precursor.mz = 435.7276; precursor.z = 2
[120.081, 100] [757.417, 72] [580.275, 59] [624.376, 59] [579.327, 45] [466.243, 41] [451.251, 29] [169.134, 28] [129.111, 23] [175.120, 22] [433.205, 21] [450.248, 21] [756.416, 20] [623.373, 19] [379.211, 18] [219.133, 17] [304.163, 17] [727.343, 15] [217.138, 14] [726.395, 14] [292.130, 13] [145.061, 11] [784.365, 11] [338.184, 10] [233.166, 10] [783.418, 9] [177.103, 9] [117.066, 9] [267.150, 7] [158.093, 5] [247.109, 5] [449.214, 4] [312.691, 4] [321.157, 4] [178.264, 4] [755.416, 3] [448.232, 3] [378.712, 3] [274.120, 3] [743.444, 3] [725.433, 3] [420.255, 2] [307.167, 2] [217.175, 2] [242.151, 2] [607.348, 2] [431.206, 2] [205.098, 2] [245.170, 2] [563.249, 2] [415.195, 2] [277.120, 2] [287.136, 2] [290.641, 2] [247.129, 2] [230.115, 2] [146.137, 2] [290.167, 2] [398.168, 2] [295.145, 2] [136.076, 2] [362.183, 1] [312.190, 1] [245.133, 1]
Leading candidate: SGFIQYR
Match confidence: firm
Runners-up: none found
Modifications: none; Formula: C40H59N11O11; Mass error: +1.3 ppm; Bond coverage: 6 of 6; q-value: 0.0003; Protein match: Probable acetyltransferase protein (RHE_CH02319, Q2K7T7); Residues: 139-145; Protein's organism: Rhizobium etli; Neutral mass: 869.441 Da
Matched peaks: 117.07 a2, 120.08 immonium F, 136.08 immonium Y, 145.06 b2, 158.09 y1-NH3, 175.12 y1, 274.12 b3-H2O, 290.17 y4²⁺, 292.13 b3, 321.16 y2-NH3, 338.18 y2, 448.23 y3-H2O, 449.21 y3-NH3, 466.24 y3, 579.33 y4, 726.40 y5, 783.42 y6
Probably co-isolated: SGFFEER (2+, m/z 436.20): 304.16 y2, 433.21 y3, 580.28 y4, 727.34 y5, 784.37 y6

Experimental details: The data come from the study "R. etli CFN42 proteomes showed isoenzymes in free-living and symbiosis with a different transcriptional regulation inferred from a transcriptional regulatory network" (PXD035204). The biological source of the sample is Rhizobium etli CFN 42. The sample was digested using trypsin. Fragmentation was carried out by HCD, with LTQ as the instrument.